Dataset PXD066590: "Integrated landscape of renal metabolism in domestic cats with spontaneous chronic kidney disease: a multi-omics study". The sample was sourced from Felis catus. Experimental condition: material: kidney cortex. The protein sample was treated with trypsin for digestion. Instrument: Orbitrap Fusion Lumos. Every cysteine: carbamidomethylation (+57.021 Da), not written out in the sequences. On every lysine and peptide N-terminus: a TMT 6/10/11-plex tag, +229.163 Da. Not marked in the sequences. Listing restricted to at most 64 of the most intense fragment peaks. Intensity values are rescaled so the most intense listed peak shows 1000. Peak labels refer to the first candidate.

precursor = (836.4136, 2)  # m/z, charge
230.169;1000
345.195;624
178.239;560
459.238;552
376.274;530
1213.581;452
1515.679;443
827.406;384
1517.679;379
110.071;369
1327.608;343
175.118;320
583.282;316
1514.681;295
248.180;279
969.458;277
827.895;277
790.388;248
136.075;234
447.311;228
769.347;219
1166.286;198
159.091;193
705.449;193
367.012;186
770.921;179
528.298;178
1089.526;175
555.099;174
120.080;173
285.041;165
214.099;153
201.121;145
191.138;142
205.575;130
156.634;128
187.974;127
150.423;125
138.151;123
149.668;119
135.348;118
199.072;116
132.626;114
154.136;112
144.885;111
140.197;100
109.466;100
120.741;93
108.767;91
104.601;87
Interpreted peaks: whole tag = 230.169, b1+ = 345.195, b2+ = 459.238, y11+ = 1213.581, precursor-H2O++ = 827.406, y12+ = 1327.608, y1+ = 175.118, y5+ = 583.282, y9+ = 969.458, precursor-NH3++ = 827.895, b5+ = 790.388, y7+ = 769.347, a3+ = 528.298, b8+ = 1089.526, immonium F = 120.080
Potential peptides: {"DNPFSLGESFSSR": 0.99}
Chemical formula: C70[13C]4H111N18[15N]O25
Monoisotopic mass: 1670.8103 Da
Bonds covered: 7 of 12
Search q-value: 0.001
Protein: ADP-ribosylation factor GTPase-activating protein 2 (ARFGAP2, A0ABI7YIB4)
Protein positions: 373-385
Measured neutral mass: 1670.813 Da
Stretches of unproven order: P3-F4, G7-E8, S9-S12